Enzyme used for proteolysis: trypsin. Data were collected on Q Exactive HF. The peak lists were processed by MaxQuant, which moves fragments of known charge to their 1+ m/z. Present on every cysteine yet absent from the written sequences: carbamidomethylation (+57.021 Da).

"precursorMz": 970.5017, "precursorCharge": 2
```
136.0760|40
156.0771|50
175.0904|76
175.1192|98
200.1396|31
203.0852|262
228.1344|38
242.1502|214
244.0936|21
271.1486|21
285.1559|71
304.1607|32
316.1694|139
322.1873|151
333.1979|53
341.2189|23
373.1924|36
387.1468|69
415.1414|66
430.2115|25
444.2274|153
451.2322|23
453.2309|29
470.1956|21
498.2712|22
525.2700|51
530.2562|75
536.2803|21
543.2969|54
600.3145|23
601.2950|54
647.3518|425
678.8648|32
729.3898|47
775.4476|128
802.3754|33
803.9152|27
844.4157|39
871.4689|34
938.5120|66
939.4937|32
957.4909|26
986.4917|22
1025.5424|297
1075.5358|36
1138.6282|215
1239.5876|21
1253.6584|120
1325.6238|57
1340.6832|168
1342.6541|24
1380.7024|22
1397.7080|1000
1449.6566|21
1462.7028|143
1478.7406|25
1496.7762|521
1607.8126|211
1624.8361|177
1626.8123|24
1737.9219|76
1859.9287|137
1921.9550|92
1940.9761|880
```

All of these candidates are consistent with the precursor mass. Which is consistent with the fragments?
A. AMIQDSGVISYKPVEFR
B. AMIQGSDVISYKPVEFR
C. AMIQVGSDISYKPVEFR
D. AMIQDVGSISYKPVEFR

Option: C; peptide: AMIQVGSDISYKPVEFR. b and y ion matches: 15 for A, 15 for B, 20 for C and 15 for D.

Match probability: 0.99
Fragment assignments: 175.1192 [y1+], 322.1873 [y2+], 451.2322 [y3+], 647.3518 [y5+], 775.4476 [y6+], 938.5120 [y7+], 1025.5424 [y8+], 1138.6282 [y9+], 1253.6584 [y10+], 1340.6832 [y11+], 1397.7080 [y12+], 1496.7762 [y13+], 1624.8361 [y14+], 1737.9219 [y15+], 203.0852 [b2+], 316.1694 [b3+], 444.2274 [b4+], 543.2969 [b5+], 600.3145 [b6+], 802.3754 [b8+], 1607.8126 [y14-NH3+], 803.9152 [y14-H2O++], 175.0904 [a2+], 200.1396 [QV-CO internal], 228.1344 [QV internal], 242.1502 [IQ internal], 285.1559 [QVG internal], 341.2189 [IQV internal], 373.1924 [MIQ internal], 136.0760 [imm Y]